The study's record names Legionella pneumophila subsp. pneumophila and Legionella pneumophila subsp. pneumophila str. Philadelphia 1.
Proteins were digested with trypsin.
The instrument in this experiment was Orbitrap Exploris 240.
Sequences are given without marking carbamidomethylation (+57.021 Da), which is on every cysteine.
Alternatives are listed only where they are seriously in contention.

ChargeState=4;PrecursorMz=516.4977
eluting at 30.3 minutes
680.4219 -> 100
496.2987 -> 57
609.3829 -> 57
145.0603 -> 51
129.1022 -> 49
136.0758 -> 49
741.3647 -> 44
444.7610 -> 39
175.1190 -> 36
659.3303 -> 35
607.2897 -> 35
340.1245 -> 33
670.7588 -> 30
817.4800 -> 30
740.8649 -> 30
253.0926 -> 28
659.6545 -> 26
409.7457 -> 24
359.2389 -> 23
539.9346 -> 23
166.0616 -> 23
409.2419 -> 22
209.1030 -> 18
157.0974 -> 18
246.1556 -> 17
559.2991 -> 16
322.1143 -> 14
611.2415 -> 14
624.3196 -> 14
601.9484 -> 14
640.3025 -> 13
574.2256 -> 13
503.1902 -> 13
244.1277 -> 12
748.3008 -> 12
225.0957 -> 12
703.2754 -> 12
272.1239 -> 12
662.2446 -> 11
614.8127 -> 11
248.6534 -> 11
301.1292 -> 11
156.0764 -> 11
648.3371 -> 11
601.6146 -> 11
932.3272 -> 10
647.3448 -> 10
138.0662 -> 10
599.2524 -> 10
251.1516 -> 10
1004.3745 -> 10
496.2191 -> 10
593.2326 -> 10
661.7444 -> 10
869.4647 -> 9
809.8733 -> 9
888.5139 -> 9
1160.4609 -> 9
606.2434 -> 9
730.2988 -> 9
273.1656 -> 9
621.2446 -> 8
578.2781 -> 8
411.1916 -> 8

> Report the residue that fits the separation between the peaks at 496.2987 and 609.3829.
The residue mass of leucine or isoleucine (L/I) is 113.0841, which matches the gap of 113.0842.

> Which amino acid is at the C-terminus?
Arginine (R)

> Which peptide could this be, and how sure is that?
  SGVSDHYAENDAHALHLAR: 99%

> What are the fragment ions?
129.1022: internal-GV-CO | 136.0758: immonium Y | 145.0603: b2 | 157.0974: internal-GV | 175.1190: y1 | 209.1030: internal-AH | 244.1277: b3 | 246.1556: y2 | 248.6534: y4++ | 251.1516: internal-LH | 253.0926: internal-DH | 273.1656: y7+++ | 301.1292: internal-HY | 322.1143: internal-SDH-H2O | 340.1245: internal-SDH | 359.2389: y3 | 409.2419: y7++ | 444.7610: y8++ | 496.2987: y4 | 503.1902: internal-SDHY | 539.9346: y14+++ | 559.2991: y10++ | 578.2781: y15+++ | 607.2897: y16+++ | 609.3829: y5 | 614.8127: y11-H2O++ | 640.3025: y17+++ | 659.3303: y12++ | 680.4219: y6 | 740.8649: y13++ | 741.3647: y13++ 13C | 817.4800: y7 | 888.5139: y8

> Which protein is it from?
Propionyl CoA carboxylase beta subunit (lpg1827, Q5ZUH1, Legionella pneumophila), residues 242 to 260.

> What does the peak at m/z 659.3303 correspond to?
m/z 659.3303 corresponds to y12++, i.e. the last 12 residues (AENDAHALHLAR), charge 2+.